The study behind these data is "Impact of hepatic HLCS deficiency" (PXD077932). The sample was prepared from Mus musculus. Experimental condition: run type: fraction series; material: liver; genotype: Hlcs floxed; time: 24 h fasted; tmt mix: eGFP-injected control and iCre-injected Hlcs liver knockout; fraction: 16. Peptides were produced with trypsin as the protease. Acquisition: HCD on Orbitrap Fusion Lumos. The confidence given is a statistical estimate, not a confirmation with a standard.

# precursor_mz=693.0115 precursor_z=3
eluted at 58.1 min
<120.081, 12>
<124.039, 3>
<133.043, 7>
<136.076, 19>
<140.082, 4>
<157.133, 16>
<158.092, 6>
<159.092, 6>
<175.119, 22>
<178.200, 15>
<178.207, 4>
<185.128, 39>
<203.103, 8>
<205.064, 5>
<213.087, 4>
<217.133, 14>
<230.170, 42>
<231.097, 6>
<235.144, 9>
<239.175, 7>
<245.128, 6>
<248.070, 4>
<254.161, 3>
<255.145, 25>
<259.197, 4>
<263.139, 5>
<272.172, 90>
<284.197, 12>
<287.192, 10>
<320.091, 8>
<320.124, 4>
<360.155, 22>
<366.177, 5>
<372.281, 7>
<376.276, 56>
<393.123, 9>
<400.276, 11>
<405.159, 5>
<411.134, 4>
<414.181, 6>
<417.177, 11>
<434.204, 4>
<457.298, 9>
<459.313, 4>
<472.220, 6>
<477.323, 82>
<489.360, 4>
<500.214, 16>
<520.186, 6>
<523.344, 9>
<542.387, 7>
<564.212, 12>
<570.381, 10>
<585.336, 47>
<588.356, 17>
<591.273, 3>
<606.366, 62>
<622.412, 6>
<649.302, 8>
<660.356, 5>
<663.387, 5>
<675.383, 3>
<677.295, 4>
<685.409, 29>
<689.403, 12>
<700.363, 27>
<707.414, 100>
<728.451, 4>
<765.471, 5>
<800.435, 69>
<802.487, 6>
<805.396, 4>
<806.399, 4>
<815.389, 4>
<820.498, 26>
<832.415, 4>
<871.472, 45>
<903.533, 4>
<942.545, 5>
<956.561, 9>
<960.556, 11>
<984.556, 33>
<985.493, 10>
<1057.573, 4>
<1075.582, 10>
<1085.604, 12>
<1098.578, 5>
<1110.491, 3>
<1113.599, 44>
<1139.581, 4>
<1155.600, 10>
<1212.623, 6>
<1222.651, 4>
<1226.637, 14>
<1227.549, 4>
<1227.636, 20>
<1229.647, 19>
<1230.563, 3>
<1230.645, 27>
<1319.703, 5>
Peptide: IAVYSC(cam)PFDGM(ox)ITETK(tmt)
Conf.: 99%
Lower-ranked matches: none in contention
Modifications: carbamidomethylation on C6, oxidation on M11 and a TMT 6/10/11-plex tag on K16; Monoisotopic mass: 2076.0111 Da; Precursor neutral mass: 2076.013 Da
Fragment ions: y4 707.414, y2 477.323, y3 606.366, y1 376.276, intact tag 230.170, b2 185.128, y5 820.498, int. PFD 360.155, imm(Y) 136.076, y3-H2O 588.356, a2 157.133, int. PFDGM(ox) 564.212, b3 284.197, y4-H2O 689.403, imm(F) 120.081, int. PFDG 417.177, y7-CH4SO 960.556, y8-CH4SO 1075.582, int. YSC(cam)-H2O 393.123, int. DGM(ox) 320.091, imm(C(cam)) 133.043, int. C(cam)PFD 520.186, y5-H2O 802.487, int. C(cam)PF 405.159, y10-CH4SO 1319.703, y2-H2O 459.313, y8 1139.581, y6-CH4SO 903.533, int. PFDGM(ox)I 677.295, int. FDG 320.124, y9-CH4SO 1222.651, int. YSC(cam) 411.134, b10 1110.491